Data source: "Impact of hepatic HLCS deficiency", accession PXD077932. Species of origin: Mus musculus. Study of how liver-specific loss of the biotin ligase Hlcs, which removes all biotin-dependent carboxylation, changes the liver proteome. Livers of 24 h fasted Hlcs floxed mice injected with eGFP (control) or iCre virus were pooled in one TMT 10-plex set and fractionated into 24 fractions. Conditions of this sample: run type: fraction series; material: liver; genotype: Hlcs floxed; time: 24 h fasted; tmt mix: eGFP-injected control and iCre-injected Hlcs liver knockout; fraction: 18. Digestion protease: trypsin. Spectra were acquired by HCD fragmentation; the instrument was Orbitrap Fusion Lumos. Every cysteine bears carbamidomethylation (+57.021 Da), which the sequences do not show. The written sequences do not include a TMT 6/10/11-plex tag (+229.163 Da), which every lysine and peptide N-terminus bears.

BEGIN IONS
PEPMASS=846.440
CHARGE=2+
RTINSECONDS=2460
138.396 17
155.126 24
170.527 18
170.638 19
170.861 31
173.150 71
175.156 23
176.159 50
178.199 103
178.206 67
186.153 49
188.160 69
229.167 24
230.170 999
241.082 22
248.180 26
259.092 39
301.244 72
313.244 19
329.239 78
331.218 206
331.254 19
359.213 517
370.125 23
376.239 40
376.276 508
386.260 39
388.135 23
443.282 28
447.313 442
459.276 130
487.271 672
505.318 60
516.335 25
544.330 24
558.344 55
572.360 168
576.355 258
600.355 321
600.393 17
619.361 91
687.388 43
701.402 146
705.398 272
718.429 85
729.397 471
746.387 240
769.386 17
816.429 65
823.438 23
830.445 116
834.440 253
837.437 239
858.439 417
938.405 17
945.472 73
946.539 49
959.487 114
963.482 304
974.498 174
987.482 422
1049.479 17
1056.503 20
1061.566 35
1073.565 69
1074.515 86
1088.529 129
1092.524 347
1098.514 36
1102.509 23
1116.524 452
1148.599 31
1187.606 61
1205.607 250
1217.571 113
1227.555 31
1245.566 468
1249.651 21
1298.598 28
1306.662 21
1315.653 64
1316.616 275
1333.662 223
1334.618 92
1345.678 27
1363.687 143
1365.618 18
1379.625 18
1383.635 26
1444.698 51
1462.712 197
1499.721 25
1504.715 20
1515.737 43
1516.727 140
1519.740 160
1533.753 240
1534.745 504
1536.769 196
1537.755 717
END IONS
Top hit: EQLEEEEEAK (prob. 99%)
PTMs: only the fixed ones | Calculated monoisotopic mass: 1690.8667 Da | Matched intensity: 68% | Bond coverage: 9 of 9 | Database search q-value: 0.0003 | Protein match: Myosin-9 (Myh9, Q8VDD5) | Protein positions: 1343-1352 | Organism: Mus musculus | Precursor neutral mass: 1690.865 Da
Explained peaks: intact tag 230.170, internal-EE-H2O 241.082, internal-EE 259.092, a_1 331.218, b_1 359.213, internal-EEE-H2O 370.125, y_1 376.276, internal-EEE 388.135, y_2 447.313, a_2 459.276, b_2 487.271, y_3-H2O 558.344, a_3 572.360, y_3 576.355, b_3 600.355, y_4-H2O 687.388, a_4 701.402, y_4 705.398, b_4 729.397, y_5-H2O 816.429, a_5 830.445, y_5 834.440, p-H2O 2+ 837.437, b_5 858.439, y_6-H2O 945.472, a_6 959.487, y_6 963.482, b_6 987.482, y_7-H2O 1074.515, a_7 1088.529, y_7 1092.524, b_7-H2O 1098.514, b_7 1116.524, y_8-H2O 1187.606, y_8 1205.607, a_8 1217.571, b_8-H2O 1227.555, b_8 1245.566, b_9-H2O 1298.598, y_9-H2O 1315.653, b_9 1316.616, y_9 1333.662
Likely also present: VGGTSDVEVNEK (2+, m/z 846.46): b_2 386.260, b_3 443.282, y_2 505.318, b_4 544.330, y_3 619.361, y_4 718.429, b_6 746.387, y_6 946.539, b_8 974.498, y_7 1061.566, b_9 1073.565, y_8 1148.599, y_9 1249.651, y_10 1306.662, y_11 1363.687